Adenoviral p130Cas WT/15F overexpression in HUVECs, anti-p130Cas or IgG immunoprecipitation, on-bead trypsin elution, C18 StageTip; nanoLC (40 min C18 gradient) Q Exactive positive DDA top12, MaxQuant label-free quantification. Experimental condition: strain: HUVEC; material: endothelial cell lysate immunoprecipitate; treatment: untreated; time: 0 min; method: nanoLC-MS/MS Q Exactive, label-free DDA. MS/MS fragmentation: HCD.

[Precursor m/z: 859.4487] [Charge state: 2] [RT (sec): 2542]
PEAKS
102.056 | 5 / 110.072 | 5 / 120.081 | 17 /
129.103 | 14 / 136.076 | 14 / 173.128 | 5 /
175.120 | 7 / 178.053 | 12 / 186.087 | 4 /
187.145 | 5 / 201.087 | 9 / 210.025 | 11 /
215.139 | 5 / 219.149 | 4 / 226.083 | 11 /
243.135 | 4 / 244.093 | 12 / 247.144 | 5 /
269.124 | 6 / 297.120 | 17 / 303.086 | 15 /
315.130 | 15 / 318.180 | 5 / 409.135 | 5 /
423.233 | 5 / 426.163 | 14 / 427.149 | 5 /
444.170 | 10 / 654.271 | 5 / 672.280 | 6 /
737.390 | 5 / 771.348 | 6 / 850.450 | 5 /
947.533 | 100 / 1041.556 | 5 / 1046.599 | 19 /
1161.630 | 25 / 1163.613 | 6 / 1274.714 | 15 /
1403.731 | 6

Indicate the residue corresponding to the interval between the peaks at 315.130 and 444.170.
The gap comes to 129.040. The residue that fits is glutamate (E), residue mass 129.043.

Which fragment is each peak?
y1	175.120
y3	423.233
y6	737.390
y8	947.533
y9	1046.599
y10	1161.630
y11	1274.714
y12	1403.731
b2	244.093
b3	315.130
b4	444.170
b6	672.280
b7	771.348
b2-H2O	226.083
b3-H2O	297.120
b4-H2O	426.163
b4-NH3	427.149
b6-H2O	654.271
a1	102.056
p-H2O²⁺	850.450
internal NA	186.087
internal AE	201.087
internal EL-CO	215.139
internal VF-CO	219.149
internal EL	243.135
internal VF	247.144
immonium F	120.081

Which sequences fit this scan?
ENAELDVPIQSVFTR
Certainty: 90%
Other contenders: n/a

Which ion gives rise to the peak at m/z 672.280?
m/z 672.280 represents b6, namely the first 6 residues (ENAELD), charge 1+.

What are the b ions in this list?
b2, b3, b4, b6 and b7.

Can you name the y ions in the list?
y1, y3, y6, y8, y9, y10, y11 and y12.

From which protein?
Thrombospondin-1 (THBS1, P07996), residues 175 to 189.